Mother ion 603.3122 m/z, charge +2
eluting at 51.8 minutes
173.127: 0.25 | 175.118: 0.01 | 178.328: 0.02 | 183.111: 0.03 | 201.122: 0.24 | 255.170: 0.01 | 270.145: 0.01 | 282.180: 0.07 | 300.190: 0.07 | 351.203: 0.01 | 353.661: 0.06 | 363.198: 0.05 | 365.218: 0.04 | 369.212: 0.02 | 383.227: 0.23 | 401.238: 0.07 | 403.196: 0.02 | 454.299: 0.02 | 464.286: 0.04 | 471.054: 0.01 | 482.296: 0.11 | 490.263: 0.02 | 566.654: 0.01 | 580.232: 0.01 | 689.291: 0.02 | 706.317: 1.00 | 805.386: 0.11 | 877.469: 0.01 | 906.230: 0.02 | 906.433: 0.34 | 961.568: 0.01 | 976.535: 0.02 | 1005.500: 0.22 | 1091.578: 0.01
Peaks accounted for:
- a2, 173.127
- y1, 175.118
- b2-H2O, 183.111
- b2, 201.122
- b3-H2O, 282.180
- b3, 300.190
- y6++, 353.661
- y3, 363.198
- b4-H2O, 383.227
- b4, 401.238
- y7++, 403.196
- b5-H2O, 482.296
- y6-NH3, 689.291
- y6, 706.317
- y7, 805.386
- y8, 906.433
- y9, 1005.500
Suggested sequence: SIVTVPMDTSR
Probability correct: 99%
Next best: none close
Modified residues: none
Formula: C50H88N14O18S
Theoretical neutral mass: 1204.6122 Da
Explained intensity: 91%
Cleavages seen: 6 of 10
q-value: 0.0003
Measured neutral mass: 1204.610 Da
Order taken from the database: S1-I2, P6-D8, T9-S10

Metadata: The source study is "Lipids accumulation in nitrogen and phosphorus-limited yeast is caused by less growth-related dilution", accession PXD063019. Species listed for the study: Yarrowia lipolytica and Rhodotorula toruloides. Recorded for this sample: strain: IFO0880; material: cells; method: label-free data-dependent acquisition, Orbitrap Fusion Lumos. The proteins were cleaved with trypsin. Method used for fragmentation: HCD.